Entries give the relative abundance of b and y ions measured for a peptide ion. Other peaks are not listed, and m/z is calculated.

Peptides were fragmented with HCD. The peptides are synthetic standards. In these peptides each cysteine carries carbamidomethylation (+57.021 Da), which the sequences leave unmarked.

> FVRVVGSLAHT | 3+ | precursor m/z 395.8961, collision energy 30
mz:120.066 ab:120 = y1
mz:202.126 ab:170 = b3^2
mz:221.126 ab:50 = y4^2
mz:247.144 ab:110 = b2
mz:251.660 ab:200 = b4^2
mz:257.124 ab:1000 = y2
mz:264.642 ab:60 = y5^2
mz:301.195 ab:30 = b5^2
mz:328.162 ab:480 = y3
mz:403.245 ab:870 = b3
mz:441.246 ab:230 = y4
mz:470.272 ab:330 = y9^2
mz:502.314 ab:980 = b4
mz:519.806 ab:500 = y10^2
mz:528.278 ab:150 = y5
mz:585.299 ab:550 = y6
mz:601.382 ab:120 = b5
mz:658.404 ab:260 = b6
mz:745.436 ab:130 = b7
mz:858.520 ab:50 = b8
mz:929.557 ab:30 = b9

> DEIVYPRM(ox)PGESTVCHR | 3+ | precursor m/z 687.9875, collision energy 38
mz:175.119 ab:300 = y1
mz:245.077 ab:1000 = b2
mz:312.178 ab:40 = y2
mz:358.161 ab:300 = b3
mz:457.229 ab:30 = b4
mz:472.209 ab:60 = y3
mz:473.214 ab:20 = y8^2
mz:521.740 ab:30 = y9^2
mz:571.277 ab:50 = y4
mz:672.325 ab:50 = y5
mz:673.309 ab:30 = y11^2
mz:721.835 ab:100 = y12^2
mz:759.357 ab:130 = y6
mz:803.367 ab:60 = y13^2
mz:852.901 ab:50 = y14^2
mz:888.399 ab:30 = y7
mz:945.421 ab:40 = y8
mz:1042.474 ab:210 = y9

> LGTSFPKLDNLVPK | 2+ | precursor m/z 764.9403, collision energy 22
mz:147.113 ab:20 = y1
mz:244.166 ab:1000 = y2
mz:343.234 ab:30 = y3
mz:506.261 ab:50 = b5
mz:512.313 ab:10 = y9^2
mz:537.285 ab:20 = b10^2
mz:570.361 ab:50 = y5
mz:585.848 ab:30 = y10^2
mz:593.827 ab:50 = b11^2
mz:629.364 ab:50 = y11^2
mz:643.361 ab:30 = b12^2
mz:679.888 ab:30 = y12^2
mz:685.388 ab:10 = y6
mz:708.398 ab:40 = y13^2
mz:798.472 ab:20 = y7
mz:959.520 ab:50 = b9
mz:1023.620 ab:190 = y9
mz:1073.563 ab:20 = b10
mz:1186.647 ab:60 = b11
mz:1257.720 ab:10 = y11
mz:1285.715 ab:560 = b12

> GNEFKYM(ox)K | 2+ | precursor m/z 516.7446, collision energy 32
mz:147.113 ab:370 = y1
mz:172.072 ab:1000 = b2
mz:293.157 ab:60 = y4^2
mz:294.148 ab:350 = y2
mz:301.114 ab:490 = b3
mz:366.691 ab:60 = y5^2
mz:431.212 ab:100 = y6^2
mz:448.183 ab:80 = b4
mz:457.212 ab:770 = y3
mz:488.234 ab:150 = y7^2
mz:585.307 ab:390 = y4
mz:732.375 ab:770 = y5
mz:739.341 ab:160 = b6
mz:861.417 ab:350 = y6

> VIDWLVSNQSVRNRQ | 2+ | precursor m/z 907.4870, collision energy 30
mz:147.076 ab:30 = y1
mz:213.160 ab:40 = b2
mz:303.178 ab:20 = y2
mz:328.187 ab:110 = b3
mz:417.220 ab:40 = y3
mz:501.265 ab:10 = y8^2
mz:514.266 ab:130 = b4
mz:544.781 ab:30 = y9^2
mz:594.316 ab:20 = y10^2
mz:627.350 ab:90 = b5
mz:650.858 ab:20 = y11^2
mz:726.419 ab:30 = b6
mz:743.897 ab:1000 = y12^2
mz:759.422 ab:20 = y6
mz:801.411 ab:50 = y13^2
mz:813.451 ab:10 = b7
mz:834.452 ab:140 = b14^2
mz:857.953 ab:20 = y14^2
mz:887.481 ab:10 = y7
mz:1001.523 ab:10 = y8
mz:1088.556 ab:40 = y9
mz:1187.624 ab:20 = y10
mz:1397.754 ab:20 = b12

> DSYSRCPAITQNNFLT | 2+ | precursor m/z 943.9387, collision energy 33
mz:233.150 ab:50 = y2
mz:469.195 ab:90 = b8^2
mz:525.737 ab:40 = b9^2
mz:576.261 ab:60 = b10^2
mz:609.263 ab:220 = b5
mz:640.290 ab:40 = b11^2
mz:697.312 ab:120 = b12^2
mz:736.362 ab:20 = y6
mz:754.333 ab:160 = b13^2
mz:769.293 ab:210 = b6
mz:827.868 ab:190 = b14^2
mz:866.346 ab:40 = b7
mz:937.383 ab:370 = b8
mz:1050.467 ab:1000 = b9
mz:1151.515 ab:250 = b10
mz:1279.574 ab:140 = b11
mz:1393.616 ab:70 = b12